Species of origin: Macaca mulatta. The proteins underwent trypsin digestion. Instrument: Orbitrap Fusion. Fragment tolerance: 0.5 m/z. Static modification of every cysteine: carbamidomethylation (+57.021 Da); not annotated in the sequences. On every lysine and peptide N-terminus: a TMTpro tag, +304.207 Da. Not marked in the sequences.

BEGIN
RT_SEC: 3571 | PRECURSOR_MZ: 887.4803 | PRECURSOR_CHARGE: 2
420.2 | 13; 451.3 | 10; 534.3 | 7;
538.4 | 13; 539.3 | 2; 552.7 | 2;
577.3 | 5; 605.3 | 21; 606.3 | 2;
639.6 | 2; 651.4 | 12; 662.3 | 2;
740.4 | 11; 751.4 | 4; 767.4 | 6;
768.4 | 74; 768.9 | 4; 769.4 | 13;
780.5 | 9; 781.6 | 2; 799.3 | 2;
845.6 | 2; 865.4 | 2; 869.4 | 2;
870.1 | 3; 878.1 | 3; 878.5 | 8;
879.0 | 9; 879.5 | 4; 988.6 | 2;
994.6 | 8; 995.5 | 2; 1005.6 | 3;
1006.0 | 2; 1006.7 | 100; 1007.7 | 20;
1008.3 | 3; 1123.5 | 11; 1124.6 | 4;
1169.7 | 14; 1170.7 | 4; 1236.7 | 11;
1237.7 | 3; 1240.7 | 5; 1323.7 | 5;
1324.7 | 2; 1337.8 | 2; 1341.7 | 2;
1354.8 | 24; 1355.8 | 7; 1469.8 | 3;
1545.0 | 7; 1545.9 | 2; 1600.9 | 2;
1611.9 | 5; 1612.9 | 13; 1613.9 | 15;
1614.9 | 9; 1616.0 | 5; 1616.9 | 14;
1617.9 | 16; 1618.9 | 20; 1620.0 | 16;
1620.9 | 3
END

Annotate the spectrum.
{"451.3": "y1 +K", "538.4": "y2 +S", "651.4": "y3 +L", "780.5": "y4 +E", "1006.7": "y6 +PE", "1169.7": "y7 +Y", "1240.7": "y8 +A", "1354.8": "y9 +N", "420.2": "b1 +D", "534.3": "b2 +N", "605.3": "b3 +A", "768.4": "b4 +Y", "994.6": "b6 +PE", "1123.5": "b7 +E", "1236.7": "b8 +L", "1323.7": "b9 +S", "988.6": "y6-H2O", "751.4": "b4-NH3", "577.3": "a3", "740.4": "a4", "878.5": "precursor-H2O^2", "539.3": "y2+i", "606.3": "b3+i", "781.6": "y4+i", "995.5": "b6+i", "1007.7": "y6+i", "1124.6": "b7+i", "1170.7": "y7+i", "1237.7": "b8+i", "1324.7": "b9+i", "1355.8": "y9+i"}

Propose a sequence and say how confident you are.
DNAYPEELSK
Posterior probability: 0.99